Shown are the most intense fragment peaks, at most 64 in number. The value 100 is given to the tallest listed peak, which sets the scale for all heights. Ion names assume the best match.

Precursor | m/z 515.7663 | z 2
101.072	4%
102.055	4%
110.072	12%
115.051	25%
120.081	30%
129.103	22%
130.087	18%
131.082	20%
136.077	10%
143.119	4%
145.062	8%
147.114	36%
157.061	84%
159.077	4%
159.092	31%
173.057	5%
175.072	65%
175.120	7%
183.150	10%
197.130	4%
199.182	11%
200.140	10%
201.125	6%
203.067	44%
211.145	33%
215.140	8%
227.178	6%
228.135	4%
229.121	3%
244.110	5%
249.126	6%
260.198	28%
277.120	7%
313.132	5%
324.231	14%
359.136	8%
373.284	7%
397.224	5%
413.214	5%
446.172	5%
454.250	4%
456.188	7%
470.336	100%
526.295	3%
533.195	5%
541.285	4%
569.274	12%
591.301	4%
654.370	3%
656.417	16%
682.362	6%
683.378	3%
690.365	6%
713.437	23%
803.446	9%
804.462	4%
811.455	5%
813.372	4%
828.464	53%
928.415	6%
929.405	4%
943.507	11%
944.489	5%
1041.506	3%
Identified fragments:
  147.114 y1
  260.198 y2
  373.284 y3
  470.336 y4
  656.417 y5
  713.437 y6
  828.464 y7
  203.067 b2
  129.103 y1-H2O
  130.087 y1-NH3
  175.072 a2
  145.062 int. N(+0.98)G-CO
  173.057 int. N(+0.98)G
  183.150 int. PL-CO
  199.182 int. LI-CO
  211.145 int. PL
  227.178 int. LI
  244.110 int. GW
  324.231 int. PLI
  359.136 int. N(+0.98)GW
  397.224 int. WPL
  454.250 int. GWPL
  456.188 int. N(+0.98)GWP
  159.092 imm W
Leading candidate: SDN(+0.98)GWPLIK (99%)
PTMs: deamidation on N3
Formula: C47H71N11O15
Theoretical neutral mass: 1029.5131 Da
Matched intensity: 60%
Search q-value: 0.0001
Protein: Proline dehydrogenase, mitochondrial (PUT1, P09368)
Position in protein: 456-464
Protein's organism: Saccharomyces cerevisiae
Measured neutral mass: 1029.518 Da
Stretches of unproven order: S1-D2

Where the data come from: Sample: Saccharomyces cerevisiae. The study screens AMPylated (and phosphorylated) proteins in yeast mitochondria from wild-type cells and cells lacking the SelO-family AMPylase Fmp40. Percoll-purified mitochondria from both strains were analysed label-free, alongside Trx3-myc pull-downs from both backgrounds. A role for Atp16 serine 29 modification in ATP synthase coupling was then tested with point mutants. Sample details: material: mitochondria; genotype: wild type; method: Orbitrap Exploris 480, DDA positive mode. The enzyme used for digestion was trypsin. Fragmentation | HCD.